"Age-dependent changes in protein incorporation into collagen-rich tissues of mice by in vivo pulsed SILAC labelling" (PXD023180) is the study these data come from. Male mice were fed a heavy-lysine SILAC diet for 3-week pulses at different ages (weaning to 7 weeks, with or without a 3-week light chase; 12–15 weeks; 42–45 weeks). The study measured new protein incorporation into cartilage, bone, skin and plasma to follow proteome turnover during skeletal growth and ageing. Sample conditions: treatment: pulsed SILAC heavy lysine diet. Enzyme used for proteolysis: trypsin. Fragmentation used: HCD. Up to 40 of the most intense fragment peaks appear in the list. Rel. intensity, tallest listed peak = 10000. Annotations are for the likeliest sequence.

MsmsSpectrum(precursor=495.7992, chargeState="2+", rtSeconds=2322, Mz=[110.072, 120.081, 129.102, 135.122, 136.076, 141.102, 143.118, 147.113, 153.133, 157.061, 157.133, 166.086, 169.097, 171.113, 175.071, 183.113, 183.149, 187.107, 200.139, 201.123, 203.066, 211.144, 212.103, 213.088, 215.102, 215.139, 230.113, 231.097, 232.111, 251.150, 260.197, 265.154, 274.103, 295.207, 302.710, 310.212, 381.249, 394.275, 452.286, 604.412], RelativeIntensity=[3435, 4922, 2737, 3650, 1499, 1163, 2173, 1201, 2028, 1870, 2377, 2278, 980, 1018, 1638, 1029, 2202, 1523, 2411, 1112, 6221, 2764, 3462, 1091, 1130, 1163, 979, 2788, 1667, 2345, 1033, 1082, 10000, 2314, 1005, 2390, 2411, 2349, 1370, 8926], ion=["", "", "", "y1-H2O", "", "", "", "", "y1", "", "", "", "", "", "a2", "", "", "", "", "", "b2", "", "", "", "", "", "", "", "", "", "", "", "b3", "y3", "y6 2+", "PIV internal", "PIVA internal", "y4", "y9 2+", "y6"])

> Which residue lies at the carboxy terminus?
K (lysine).

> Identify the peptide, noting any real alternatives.
SDAIPIVAAK(+6.02)
Probability: 0.99

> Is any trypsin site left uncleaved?
Missed cleavages: none.

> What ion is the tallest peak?
The signal at m/z 274.103 is annotated b3: the first 3 residues (SDA), charge 1+.

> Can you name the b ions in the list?
b2 and b3.